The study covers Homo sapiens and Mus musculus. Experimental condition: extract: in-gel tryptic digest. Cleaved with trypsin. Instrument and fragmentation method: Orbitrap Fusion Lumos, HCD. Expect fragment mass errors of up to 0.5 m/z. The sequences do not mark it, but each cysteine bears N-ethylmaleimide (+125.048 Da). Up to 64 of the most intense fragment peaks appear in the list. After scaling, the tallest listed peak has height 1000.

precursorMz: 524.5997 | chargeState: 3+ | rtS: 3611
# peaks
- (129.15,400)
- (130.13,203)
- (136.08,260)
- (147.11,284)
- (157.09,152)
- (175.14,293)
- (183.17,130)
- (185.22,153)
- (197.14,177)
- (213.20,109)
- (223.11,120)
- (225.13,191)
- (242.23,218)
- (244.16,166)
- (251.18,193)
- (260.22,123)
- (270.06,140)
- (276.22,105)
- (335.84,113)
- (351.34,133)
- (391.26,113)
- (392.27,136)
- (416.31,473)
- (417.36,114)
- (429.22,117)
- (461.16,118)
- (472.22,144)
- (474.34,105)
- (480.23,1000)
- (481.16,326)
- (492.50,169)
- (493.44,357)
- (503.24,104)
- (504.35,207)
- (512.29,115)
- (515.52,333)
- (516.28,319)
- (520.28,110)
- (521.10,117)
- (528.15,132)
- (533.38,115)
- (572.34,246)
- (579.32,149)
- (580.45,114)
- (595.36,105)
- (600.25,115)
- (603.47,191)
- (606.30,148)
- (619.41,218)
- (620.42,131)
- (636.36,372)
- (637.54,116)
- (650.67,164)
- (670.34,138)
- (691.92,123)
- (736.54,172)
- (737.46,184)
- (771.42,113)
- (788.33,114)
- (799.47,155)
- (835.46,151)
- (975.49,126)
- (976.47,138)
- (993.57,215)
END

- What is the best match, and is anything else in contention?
  (ac)-NLLHVTDTGVGM(ox)TR - 85%

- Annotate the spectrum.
  480.23  y4
129.15  a1
636.36  y6
481.16  y4 13C
175.14  y1
619.41  b5
242.23  a2
993.57  b9
737.46  y7
157.09  b1
835.46  b7
579.32  y5
975.49  b9-H2O
637.54  y6 13C
520.28  b4
276.22  y2
595.36  y11²⁺

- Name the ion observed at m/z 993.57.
  m/z 993.57: b9, the first 9 residues (NLLHVTDTG), charge 1+.

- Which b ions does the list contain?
  b1, b4, b5, b7 and b9.

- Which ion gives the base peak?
  mz=480.23; ion=y4; description=the last 4 residues (GMTR), charge 1+

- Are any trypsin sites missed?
  None.